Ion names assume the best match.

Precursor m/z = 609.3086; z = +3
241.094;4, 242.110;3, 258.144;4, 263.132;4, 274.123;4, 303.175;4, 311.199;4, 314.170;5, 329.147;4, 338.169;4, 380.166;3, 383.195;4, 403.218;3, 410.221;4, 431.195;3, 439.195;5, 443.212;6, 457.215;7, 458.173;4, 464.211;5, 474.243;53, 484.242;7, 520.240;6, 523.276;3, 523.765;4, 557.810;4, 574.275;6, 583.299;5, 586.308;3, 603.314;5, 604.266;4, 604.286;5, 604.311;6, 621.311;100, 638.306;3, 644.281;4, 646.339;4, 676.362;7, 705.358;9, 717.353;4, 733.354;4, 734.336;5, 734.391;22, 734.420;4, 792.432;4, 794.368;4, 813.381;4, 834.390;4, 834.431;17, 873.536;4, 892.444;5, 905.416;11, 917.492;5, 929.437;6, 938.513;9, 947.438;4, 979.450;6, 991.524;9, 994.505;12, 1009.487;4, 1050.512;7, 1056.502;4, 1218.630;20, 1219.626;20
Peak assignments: 303.175 (y2 +QR); 474.243 (y4 +GN); 621.311 (y5 +F); 734.391 (y6 +L); 520.240 (b4); 457.215 (y4-NH3); 604.286 (y5-NH3); 314.170 (int(ALE)); 329.147 (int(EQA))
Peptide: VYEQALEGTTLFGNQR [90%]
PTMs: none
Formula: C80H124N22O27
Theoretical neutral mass: 1824.9006 Da
Protein's organism: Brucella abortus
Measured neutral mass: 1824.904 Da
Order not fixed by the main ion series: V1-Q4, A5-T10, G13-N14, Q15-R16

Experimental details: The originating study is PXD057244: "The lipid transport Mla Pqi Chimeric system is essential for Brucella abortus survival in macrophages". The sample material stems from Brucella abortus. Digestion of the proteins employed trypsin. The instrument was timsTOF Pro.